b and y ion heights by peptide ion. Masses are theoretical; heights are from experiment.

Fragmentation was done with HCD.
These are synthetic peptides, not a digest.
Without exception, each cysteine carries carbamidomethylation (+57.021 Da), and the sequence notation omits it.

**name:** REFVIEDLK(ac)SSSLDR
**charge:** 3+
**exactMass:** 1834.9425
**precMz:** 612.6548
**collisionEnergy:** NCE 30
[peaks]
1) 175.119 <8%> "y1"
2) 290.146 <4%> "y2"
3) 403.230 <6%> "y3"
4) 417.719 <13%> "y7^2"
5) 433.219 <2%> "b3"
6) 474.261 <5%> "y8^2"
7) 490.262 <12%> "y4"
8) 532.288 <19%> "b4"
9) 577.294 <28%> "y5"
10) 586.819 <2%> "b9^2"
11) 630.335 <2%> "b10^2"
12) 645.372 <19%> "b5"
13) 664.326 <100%> "y6"
14) 774.414 <10%> "b6"
15) 834.432 <39%> "y7"
16) 889.441 <55%> "b7"
17) 947.516 <4%> "y8"
18) 1002.525 <23%> "b8"
19) 1062.543 <5%> "y9"
20) 1172.631 <4%> "b9"
21) 1191.585 <2%> "y10"
END

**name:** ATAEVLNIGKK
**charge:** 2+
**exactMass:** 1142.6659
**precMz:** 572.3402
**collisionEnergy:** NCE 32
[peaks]
1) 147.113 <13%> "y1"
2) 173.092 <73%> "b2"
3) 244.129 <7%> "b3"
4) 275.208 <8%> "y2"
5) 332.229 <28%> "y3"
6) 373.172 <31%> "b4"
7) 386.258 <10%> "y7^2"
8) 445.313 <18%> "y4"
9) 450.779 <13%> "y8^2"
10) 472.240 <10%> "b5"
11) 486.298 <64%> "y9^2"
12) 536.822 <37%> "y10^2"
13) 559.356 <44%> "y5"
14) 585.324 <2%> "b6"
15) 672.440 <100%> "y6"
16) 699.367 <2%> "b7"
17) 771.509 <85%> "y7"
18) 812.451 <2%> "b8"
19) 900.551 <66%> "y8"
20) 971.588 <88%> "y9"
21) 1072.636 <4%> "y10"
END

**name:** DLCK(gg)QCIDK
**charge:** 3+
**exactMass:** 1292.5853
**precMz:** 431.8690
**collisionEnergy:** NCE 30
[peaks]
1) 147.113 <61%> "y1"
2) 229.118 <37%> "b2"
3) 262.140 <100%> "y2"
4) 268.131 <6%> "y4^2"
5) 316.147 <3%> "b4^2"
6) 375.224 <33%> "y3"
7) 389.149 <17%> "b3"
8) 453.229 <13%> "y6^2"
9) 533.244 <60%> "y7^2"
10) 535.254 <77%> "y4"
11) 589.786 <18%> "y8^2"
12) 631.287 <4%> "b4"
13) 663.313 <49%> "y5"
14) 759.345 <4%> "b5"
15) 905.451 <11%> "y6"
16) 919.376 <6%> "b6"
END

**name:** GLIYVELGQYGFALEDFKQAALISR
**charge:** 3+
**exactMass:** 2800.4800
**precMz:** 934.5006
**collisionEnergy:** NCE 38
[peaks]
1) 171.113 <38%> "b2"
2) 175.119 <24%> "y1"
3) 262.151 <32%> "y2"
4) 284.197 <100%> "b3"
5) 375.235 <25%> "y3"
6) 443.777 <3%> "y8^2"
7) 447.260 <16%> "b4"
8) 488.319 <26%> "y4"
9) 517.311 <2%> "y9^2"
10) 546.329 <5%> "b5"
11) 559.356 <34%> "y5"
12) 574.825 <3%> "y10^2"
13) 630.393 <48%> "y6"
14) 639.346 <4%> "y11^2"
15) 675.371 <6%> "b6"
16) 695.888 <6%> "y12^2"
17) 731.407 <10%> "y13^2"
18) 758.452 <58%> "y7"
19) 804.941 <5%> "y14^2"
20) 833.452 <11%> "y15^2"
21) 886.547 <37%> "y8"
22) 914.983 <10%> "y16^2"
23) 1007.523 <3%> "y18^2"
24) 1033.615 <78%> "y9"
25) 1128.587 <2%> "y20^2"
26) 1148.642 <58%> "y10"
27) 1277.685 <68%> "y11"
28) 1390.769 <48%> "y12"
29) 1461.806 <48%> "y13"
30) 1608.874 <12%> "y14"
31) 1665.896 <30%> "y15"
32) 1828.959 <12%> "y16"
END

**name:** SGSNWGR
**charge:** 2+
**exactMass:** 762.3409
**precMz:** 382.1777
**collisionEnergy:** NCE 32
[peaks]
1) 145.061 <65%> "b2"
2) 175.119 <30%> "y1"
3) 232.093 <10%> "b3"
4) 232.140 <76%> "y2"
5) 266.635 <2%> "y4^2"
6) 418.220 <100%> "y3"
7) 532.263 <69%> "y4"
8) 619.295 <90%> "y5"
9) 676.316 <53%> "y6"
END